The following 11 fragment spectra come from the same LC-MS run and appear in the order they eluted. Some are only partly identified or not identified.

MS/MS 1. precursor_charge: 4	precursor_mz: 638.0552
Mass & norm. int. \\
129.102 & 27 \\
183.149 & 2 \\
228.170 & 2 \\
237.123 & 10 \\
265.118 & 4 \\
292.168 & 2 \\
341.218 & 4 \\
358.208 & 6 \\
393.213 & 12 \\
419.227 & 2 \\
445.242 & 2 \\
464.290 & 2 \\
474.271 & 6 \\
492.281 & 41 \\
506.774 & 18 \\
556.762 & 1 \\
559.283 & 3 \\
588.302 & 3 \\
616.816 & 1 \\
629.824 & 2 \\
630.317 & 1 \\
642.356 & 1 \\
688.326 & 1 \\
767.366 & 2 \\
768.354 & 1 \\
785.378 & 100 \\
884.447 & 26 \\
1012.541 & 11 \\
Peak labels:
  556.762 y10++
  642.356 b6+
Best candidate: GTRIDVLTEEEGHSGSSHAHHHR (0.60)
Probably co-isolated: TYKVPENSPGGK/2 at m/z 638.83, with b2+ 265.118, y4+ 358.208, b3+ 393.213, y5+ 445.242, b4+ 492.281, y6+ 559.283, y7+ 688.326, y8+ 785.378, y9+ 884.447, y10+ 1012.541

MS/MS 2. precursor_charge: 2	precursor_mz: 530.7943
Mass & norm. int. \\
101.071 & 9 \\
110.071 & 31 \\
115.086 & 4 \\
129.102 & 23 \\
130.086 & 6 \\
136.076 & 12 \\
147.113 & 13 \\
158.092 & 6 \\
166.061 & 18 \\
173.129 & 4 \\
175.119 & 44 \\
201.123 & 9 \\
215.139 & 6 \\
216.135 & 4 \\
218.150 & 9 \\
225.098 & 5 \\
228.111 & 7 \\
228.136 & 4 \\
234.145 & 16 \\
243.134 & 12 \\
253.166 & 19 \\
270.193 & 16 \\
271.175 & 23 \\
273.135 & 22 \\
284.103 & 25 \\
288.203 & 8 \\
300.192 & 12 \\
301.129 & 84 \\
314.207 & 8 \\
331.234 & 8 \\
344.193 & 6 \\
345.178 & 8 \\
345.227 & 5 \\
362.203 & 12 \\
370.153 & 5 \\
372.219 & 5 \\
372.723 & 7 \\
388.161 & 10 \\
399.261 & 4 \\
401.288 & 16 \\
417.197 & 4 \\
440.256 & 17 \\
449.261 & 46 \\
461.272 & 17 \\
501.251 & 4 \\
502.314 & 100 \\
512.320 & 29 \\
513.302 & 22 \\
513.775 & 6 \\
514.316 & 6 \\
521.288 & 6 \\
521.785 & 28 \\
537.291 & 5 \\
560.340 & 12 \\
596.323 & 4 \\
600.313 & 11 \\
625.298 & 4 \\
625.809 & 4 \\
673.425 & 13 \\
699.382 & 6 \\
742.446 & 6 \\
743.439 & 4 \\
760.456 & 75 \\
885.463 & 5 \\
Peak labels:
  101.071 imm Q
  110.071 imm H
  129.102 y1-H2O+
  130.086 y1-NH3+
  136.076 imm Y
  147.113 y1+
  173.129 internal SL-CO
  201.123 internal SL
  216.135 y2-H2O+
  225.098 internal HS
  228.136 internal VQ
  234.145 y2+
  273.135 a2+
  300.192 internal SLV
  301.129 b2+
  344.193 y3-H2O+
  345.178 y3-NH3+
  362.203 y3+
  370.153 b3-H2O+
  372.219 y7-NH3++
  388.161 b3+
  399.261 internal SLVV
  440.256 y8-H2O++
  449.261 y8++
  461.272 y4+
  501.251 b4+
  521.785 parent-H2O++
  560.340 y5+
  600.313 b5+
  673.425 y6+
  699.382 b6+
  742.446 y7-H2O+
  760.456 y7+
Best candidate: YHSLVVQSK (0.99)
Intensity explained: 55%

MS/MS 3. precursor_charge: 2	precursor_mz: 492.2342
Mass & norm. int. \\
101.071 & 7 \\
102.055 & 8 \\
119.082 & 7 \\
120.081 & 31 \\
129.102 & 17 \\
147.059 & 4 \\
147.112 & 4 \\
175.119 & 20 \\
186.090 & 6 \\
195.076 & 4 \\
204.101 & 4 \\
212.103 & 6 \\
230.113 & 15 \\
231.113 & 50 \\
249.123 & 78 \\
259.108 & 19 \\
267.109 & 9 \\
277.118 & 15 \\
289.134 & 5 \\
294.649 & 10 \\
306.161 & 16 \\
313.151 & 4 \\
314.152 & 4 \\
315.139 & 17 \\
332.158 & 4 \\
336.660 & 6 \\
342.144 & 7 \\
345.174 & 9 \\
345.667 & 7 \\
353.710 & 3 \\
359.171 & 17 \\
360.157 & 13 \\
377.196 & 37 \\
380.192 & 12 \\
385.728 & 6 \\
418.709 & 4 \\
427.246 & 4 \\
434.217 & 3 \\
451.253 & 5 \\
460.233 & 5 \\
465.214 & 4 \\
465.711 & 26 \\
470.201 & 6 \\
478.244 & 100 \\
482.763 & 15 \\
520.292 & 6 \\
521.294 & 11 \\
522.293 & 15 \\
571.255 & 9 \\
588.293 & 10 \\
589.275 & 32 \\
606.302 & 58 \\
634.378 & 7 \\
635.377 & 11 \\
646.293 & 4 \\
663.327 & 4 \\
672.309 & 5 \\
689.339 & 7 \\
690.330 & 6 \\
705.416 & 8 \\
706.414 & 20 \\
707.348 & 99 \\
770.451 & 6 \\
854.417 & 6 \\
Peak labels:
  101.071 imm Q
  102.055 a1+
  120.081 imm F
  175.119 y1+
  212.103 internal TQ-H2O
  230.113 internal TQ
  231.113 y4-NH3++
  249.123 a2+
  259.108 b2-H2O+
  277.118 b2+
  289.134 y2-NH3+
  294.649 y5-H2O++
  306.161 y2+
  345.174 y6-H2O++
  345.667 y6-NH3++
  360.157 b3-H2O+
  377.196 y3+
  418.709 y7-H2O++
  460.233 y4-H2O+
  478.244 y4+
  588.293 y5-H2O+
  589.275 y5-NH3+
  606.302 y5+
  689.339 y6-H2O+
  690.330 y6-NH3+
  707.348 y6+
  854.417 y7+
Best candidate: EFTQTAMR (0.99)
Intensity explained: 69%

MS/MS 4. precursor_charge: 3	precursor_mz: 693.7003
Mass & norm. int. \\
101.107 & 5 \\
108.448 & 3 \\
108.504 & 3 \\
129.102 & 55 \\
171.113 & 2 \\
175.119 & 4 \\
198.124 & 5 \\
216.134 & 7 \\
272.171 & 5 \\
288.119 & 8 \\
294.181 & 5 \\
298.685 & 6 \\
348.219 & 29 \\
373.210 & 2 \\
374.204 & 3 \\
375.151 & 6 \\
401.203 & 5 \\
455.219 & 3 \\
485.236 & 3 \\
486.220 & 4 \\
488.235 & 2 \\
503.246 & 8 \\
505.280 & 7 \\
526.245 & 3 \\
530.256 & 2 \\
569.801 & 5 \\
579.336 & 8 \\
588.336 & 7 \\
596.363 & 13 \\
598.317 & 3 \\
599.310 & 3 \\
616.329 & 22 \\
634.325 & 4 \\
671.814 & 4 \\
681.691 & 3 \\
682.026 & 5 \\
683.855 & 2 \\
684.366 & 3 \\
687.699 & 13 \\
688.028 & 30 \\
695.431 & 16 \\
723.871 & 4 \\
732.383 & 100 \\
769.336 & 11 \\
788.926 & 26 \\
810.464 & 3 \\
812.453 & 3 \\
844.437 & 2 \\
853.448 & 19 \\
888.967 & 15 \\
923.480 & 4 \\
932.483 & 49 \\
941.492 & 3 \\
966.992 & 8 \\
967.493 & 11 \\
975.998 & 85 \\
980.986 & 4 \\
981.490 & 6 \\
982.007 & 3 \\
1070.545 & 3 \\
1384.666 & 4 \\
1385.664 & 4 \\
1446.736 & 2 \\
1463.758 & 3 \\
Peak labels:
  101.107 a1+
  175.119 y1+
  198.124 b2-H2O+
  216.134 b2+
  272.171 y2+
  288.119 internal SAE
  298.685 y5++
  348.219 y6++
  374.204 b4+
  375.151 internal SSAE
  401.203 internal SAEI
  485.236 b5-H2O+
  486.220 b5-NH3+
  503.246 b5+
  505.280 y9++
  569.801 y10++
  579.336 y5-NH3+
  588.336 a6+
  596.363 y5+
  598.317 b6-H2O+
  599.310 b6-NH3+
  616.329 b6+
  634.325 y11++
  683.855 y12++
  687.699 parent-H2O+++
  688.028 parent-NH3+++
  695.431 y6+
  723.871 y13-NH3++
  732.383 y13++
  788.926 y14++
  810.464 y7+
  812.453 b8+
  844.437 y15-H2O++
  853.448 y15++
  888.967 y16++
  923.480 b9-H2O+
  932.483 y17++
  941.492 b9+
  966.992 y18-H2O++
  967.493 y18-NH3++
  975.998 y18++
  1070.545 b10+
  1384.666 b13+
  1385.664 b13+ iso1
  1446.736 y13-NH3+
  1463.758 y13+
Best candidate: KSSAEIPVEEAQDVPARPR (0.99)
Intensity explained: 83%

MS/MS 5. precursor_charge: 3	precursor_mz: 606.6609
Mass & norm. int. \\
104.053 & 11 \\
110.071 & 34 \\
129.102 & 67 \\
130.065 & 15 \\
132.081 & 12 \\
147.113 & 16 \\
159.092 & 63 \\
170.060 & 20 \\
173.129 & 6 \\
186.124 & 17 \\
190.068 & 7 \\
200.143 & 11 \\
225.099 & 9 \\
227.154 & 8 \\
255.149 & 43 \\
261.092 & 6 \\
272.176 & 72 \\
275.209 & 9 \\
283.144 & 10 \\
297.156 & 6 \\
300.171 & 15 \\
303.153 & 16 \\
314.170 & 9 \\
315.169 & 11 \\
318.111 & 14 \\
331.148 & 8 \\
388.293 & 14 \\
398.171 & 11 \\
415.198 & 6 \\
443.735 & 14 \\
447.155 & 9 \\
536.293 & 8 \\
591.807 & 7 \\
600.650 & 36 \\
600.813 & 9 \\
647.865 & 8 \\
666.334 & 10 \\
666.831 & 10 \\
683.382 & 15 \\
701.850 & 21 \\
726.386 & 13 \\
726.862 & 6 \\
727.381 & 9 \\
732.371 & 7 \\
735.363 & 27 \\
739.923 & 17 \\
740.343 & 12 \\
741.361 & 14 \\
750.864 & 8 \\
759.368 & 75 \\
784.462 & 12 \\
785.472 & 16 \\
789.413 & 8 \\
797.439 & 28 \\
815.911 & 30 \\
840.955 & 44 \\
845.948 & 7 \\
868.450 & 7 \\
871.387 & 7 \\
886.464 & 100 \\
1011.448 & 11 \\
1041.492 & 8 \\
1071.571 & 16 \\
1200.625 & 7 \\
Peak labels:
  110.071 imm H
  225.099 b2+
  600.650 parent-H2O+++
  647.865 y12++
  683.382 y13++
  739.923 y14++
  797.439 y15++
  840.955 y16++
Best candidate: HSDLAGLVTQPDRPVGR (0.90)
Intensity explained: 16%
Probably co-isolated: WLDAMEGKPGNDDLKK/3 at m/z 606.30, with y1+ 147.113, y2+ 275.209, b2+ 300.171, y3+ 388.293, b3+ 415.198, y7+ 789.413, y8+ 886.464, y11+ 1200.625

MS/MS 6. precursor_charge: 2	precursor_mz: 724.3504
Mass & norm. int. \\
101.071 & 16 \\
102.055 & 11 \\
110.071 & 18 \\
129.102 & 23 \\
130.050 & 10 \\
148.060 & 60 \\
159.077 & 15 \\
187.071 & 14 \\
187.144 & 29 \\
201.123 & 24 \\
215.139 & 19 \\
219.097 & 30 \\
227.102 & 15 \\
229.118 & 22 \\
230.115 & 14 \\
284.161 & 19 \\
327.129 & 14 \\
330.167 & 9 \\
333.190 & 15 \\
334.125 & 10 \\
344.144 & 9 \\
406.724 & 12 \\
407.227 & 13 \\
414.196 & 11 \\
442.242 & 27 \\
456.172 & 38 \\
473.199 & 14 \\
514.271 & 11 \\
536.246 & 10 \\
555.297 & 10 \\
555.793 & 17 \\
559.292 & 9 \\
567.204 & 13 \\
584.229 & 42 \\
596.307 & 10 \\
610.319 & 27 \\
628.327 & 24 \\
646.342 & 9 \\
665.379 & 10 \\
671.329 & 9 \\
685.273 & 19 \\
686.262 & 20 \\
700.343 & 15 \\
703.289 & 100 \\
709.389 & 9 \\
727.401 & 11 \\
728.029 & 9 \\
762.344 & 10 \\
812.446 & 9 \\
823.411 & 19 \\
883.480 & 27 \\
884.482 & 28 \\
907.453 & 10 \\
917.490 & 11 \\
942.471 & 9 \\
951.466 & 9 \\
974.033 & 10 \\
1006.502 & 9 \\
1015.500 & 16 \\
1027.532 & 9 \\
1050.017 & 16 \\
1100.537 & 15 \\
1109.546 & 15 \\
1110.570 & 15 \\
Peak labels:
  101.071 imm Q
  102.055 y1-H2O+
  187.144 a2+
  215.139 b2+
  230.115 y2-H2O+
  284.161 b3-H2O+
  327.129 internal PDN
  456.172 internal PDNE
  473.199 y4-H2O+
  584.229 internal PDNEQ
  628.327 b7-H2O+
  646.342 b7+
  685.273 y6-H2O+
  686.262 y6-NH3+
  703.289 y6+
  727.401 b8-H2O+
Best candidate: TLSVSSAVPDNEQT (0.60)

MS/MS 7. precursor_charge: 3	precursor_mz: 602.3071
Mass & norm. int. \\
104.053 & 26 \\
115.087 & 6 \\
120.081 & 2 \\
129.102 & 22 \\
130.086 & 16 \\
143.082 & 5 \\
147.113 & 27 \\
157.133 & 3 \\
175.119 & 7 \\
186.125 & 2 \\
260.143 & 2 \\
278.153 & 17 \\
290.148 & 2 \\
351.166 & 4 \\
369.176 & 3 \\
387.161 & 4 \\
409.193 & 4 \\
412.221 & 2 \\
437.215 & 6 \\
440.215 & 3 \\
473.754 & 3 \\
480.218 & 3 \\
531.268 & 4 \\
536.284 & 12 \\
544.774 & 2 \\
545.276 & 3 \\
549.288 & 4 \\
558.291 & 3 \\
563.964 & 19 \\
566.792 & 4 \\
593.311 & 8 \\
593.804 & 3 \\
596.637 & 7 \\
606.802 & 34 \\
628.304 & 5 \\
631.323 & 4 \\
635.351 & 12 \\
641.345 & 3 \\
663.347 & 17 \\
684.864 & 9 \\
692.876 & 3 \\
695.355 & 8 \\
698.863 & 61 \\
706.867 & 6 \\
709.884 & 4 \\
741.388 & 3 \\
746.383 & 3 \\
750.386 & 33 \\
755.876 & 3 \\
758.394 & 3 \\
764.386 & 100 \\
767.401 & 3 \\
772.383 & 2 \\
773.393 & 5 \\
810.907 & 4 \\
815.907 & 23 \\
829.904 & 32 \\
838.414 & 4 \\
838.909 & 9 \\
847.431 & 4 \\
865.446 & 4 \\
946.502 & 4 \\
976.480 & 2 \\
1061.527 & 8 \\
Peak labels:
  104.053 imm M
  129.102 y1-H2O+
  130.086 y1-NH3+
  147.113 y1+
  260.143 y2-H2O+
  278.153 y2+
  387.161 b3+
  409.193 y3+
  549.288 b9++
  563.964 y14+++
  593.311 y5+
  606.802 b10++
  628.304 b5+
  663.347 b11++
  698.863 b12++
  709.884 y12++
  741.388 b6+
  755.876 b13-NH3++
  764.386 b13++
  829.904 b14++
Best candidate: DRDLQIAREDIAMMK (0.99)
Intensity explained: 62%

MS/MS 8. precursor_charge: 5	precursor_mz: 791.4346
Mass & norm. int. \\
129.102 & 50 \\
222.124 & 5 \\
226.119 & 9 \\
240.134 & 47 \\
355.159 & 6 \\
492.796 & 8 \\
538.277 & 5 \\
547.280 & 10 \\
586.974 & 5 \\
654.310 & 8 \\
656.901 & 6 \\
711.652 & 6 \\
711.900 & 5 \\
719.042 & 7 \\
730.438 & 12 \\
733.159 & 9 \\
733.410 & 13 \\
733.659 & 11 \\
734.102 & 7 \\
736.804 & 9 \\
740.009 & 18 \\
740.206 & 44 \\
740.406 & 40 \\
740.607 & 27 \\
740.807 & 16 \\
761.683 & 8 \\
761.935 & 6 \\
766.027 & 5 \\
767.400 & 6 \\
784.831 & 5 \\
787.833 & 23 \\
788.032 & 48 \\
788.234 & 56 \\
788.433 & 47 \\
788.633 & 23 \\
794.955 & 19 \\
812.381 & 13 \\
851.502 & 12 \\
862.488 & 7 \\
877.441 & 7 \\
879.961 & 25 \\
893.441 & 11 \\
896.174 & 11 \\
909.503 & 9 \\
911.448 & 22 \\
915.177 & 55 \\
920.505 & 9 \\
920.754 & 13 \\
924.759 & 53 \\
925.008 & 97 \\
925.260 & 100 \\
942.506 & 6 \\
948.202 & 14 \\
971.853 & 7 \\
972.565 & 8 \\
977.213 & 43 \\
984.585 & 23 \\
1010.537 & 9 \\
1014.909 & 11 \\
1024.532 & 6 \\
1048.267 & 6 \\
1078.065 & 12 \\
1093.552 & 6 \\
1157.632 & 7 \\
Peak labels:
  129.102 y1-H2O+
  240.134 b2-H2O+
  355.159 internal PQE
  492.796 y9++
  547.280 b10-H2O++
  654.310 internal PQEAEV
  656.901 y12++
  730.438 y13++
  734.102 y20+++
  740.009 y35^5
  740.206 y35^5 iso1
  740.406 y35^5 iso2
  740.607 y35^5 iso3
  787.833 parent-H2O^5
  788.032 parent-NH3^5
  788.234 parent-NH3^5 iso1
  788.433 parent-NH3^5 iso2
  788.633 parent-NH3^5 iso3
  794.955 y14++
  812.381 b7+
  851.502 y15++
  862.488 y24+++
  877.441 b17++
  893.441 b8-H2O+
  896.174 y25+++
  911.448 b8+
  915.177 y26+++
  948.202 y27+++
  977.213 y28+++
  984.585 y9+
  1014.909 y29+++
  1024.532 b9+
  1093.552 b10-H2O+
  1157.632 y33+++
Best candidate: EKPQEAEVISVGTGGRDEKGALIEFTVKPGDRVLISK (0.90)
Intensity explained: 61%

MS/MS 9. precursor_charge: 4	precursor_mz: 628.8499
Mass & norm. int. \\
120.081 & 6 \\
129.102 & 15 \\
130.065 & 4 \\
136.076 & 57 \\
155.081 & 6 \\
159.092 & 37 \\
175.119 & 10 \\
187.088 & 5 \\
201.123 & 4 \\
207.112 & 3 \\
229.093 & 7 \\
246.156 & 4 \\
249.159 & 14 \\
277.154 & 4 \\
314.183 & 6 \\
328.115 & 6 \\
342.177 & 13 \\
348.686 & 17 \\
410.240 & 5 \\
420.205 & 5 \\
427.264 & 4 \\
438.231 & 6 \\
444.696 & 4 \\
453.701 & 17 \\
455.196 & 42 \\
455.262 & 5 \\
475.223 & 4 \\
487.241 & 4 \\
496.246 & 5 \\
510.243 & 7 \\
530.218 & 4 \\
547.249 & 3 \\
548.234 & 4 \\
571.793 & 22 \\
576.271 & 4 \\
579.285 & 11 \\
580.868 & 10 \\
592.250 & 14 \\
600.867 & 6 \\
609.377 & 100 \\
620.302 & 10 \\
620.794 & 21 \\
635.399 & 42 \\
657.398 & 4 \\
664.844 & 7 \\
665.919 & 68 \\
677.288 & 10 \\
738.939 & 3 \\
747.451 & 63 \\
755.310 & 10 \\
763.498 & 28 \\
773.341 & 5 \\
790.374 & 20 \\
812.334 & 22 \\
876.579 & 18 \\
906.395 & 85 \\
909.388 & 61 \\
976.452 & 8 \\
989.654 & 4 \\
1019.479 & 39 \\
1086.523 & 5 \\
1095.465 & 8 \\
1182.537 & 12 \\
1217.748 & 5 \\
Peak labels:
  120.081 imm F
  136.076 imm Y
  175.119 y1+
  207.112 a2+
  229.093 internal GGN
  249.159 internal IY-CO
  277.154 internal IY
  328.115 internal PDD
  342.177 internal LGGN
  444.696 b8-H2O++
  453.701 b8++
  510.243 b9++
  579.285 b5+
  580.868 y10++
  600.867 y11-NH3++
  609.377 y11++
  635.399 y5+
  665.919 y12++
  738.939 y13-NH3++
  747.451 y13++
  763.498 y6+
  876.579 y7+
  906.395 b8+
  989.654 y8+
  1019.479 b9+
  1182.537 b10+
  1217.748 y11+
Best candidate: SFRTSPDDIYLGGNLIKPLHLR (0.99)
Intensity explained: 61%
Probably co-isolated: DKDGNFIWPGYGDNMR/3 at m/z 628.95, with y3+ 420.205, b5+ 530.218, y5+ 592.250, b6+ 677.288, y6+ 755.310, b7+ 790.374, y7+ 812.334, y8+ 909.388, b8+ 976.452, y9+ 1095.465

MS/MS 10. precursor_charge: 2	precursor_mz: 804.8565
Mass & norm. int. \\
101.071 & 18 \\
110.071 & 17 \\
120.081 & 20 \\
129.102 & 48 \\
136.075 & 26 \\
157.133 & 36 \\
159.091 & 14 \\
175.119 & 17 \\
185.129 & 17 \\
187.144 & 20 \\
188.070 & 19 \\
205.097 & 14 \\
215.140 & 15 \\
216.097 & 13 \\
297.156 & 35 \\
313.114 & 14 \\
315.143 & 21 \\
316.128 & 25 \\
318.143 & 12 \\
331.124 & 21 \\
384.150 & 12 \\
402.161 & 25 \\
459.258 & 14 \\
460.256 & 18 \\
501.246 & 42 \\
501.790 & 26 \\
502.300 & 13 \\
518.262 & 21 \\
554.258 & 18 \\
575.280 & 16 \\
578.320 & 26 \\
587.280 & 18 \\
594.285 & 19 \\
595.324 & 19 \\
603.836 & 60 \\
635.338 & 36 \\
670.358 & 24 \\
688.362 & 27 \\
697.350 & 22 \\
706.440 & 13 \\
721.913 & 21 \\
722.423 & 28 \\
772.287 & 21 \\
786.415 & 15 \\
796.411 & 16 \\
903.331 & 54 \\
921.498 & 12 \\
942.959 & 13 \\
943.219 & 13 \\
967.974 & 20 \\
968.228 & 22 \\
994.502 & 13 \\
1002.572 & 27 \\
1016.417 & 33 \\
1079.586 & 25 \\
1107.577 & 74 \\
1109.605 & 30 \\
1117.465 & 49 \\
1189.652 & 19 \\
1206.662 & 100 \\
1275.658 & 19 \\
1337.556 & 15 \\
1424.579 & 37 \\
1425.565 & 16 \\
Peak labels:
  136.075 imm Y
  157.133 a2+
  175.119 y1+
  185.129 b2+
  554.258 y4+
  575.280 b6-H2O+
  688.362 b7-H2O+
  772.287 y6+
  903.331 y7+
  1016.417 y8+
  1117.465 y9+
  1337.556 y11+
  1424.579 y12+
Best candidate: AISGYTLMCDYSER (0.99)
Intensity explained: 23%
Probably co-isolated: ADSGAPPLRELPAQW/2 at m/z 804.41, with y1+ 205.097, b4+ 331.124, b5+ 402.161, y4+ 501.246, b10+ 994.502, b11+ 1107.577, y9+ 1109.605, y10+ 1206.662

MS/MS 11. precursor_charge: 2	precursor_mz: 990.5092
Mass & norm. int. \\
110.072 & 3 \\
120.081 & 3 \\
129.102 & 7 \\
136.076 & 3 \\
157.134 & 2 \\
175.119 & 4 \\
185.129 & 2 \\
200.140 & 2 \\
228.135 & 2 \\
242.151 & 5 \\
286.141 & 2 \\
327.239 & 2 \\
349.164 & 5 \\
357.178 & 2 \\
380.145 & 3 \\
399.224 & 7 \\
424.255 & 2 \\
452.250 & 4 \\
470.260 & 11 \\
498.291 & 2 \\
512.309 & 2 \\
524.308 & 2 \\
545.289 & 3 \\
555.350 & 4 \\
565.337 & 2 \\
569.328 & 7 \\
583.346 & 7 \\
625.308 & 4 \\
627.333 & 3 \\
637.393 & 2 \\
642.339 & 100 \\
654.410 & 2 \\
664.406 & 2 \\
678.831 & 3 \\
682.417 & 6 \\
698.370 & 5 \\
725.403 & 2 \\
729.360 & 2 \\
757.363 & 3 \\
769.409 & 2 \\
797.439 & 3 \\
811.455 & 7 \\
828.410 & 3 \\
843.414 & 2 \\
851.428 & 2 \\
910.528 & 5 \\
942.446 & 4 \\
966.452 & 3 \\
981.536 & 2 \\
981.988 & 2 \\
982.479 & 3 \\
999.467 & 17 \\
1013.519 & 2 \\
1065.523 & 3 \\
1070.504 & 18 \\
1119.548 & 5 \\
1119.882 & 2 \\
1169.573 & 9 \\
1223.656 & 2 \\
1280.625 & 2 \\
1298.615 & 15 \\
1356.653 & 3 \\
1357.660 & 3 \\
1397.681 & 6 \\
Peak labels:
  120.081 imm F
  175.119 y1+
  242.151 b2+
  327.239 a3+
  452.250 b4-H2O+
  470.260 b4+
  769.409 b15-H2O++
  981.988 parent-NH3++
  1013.519 b10+
  1223.656 b12-NH3+
Best candidate: QIIDAARSSAARSIDFCR (0.60)

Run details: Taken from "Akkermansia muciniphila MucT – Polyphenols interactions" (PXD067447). Organism: Akkermansia muciniphila ATCC BAA-835. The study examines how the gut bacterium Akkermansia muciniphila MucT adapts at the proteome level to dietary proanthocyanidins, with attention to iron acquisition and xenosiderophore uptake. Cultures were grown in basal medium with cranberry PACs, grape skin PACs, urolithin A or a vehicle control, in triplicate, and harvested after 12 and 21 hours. The sample: strain: MucT (ATCC BAA-835); material: cells; medium: basal medium; treatment: vehicle control; time: 12 h. Protease for the digest: trypsin. Acquisition details: instrument Orbitrap Exploris 480, fragmentation HCD.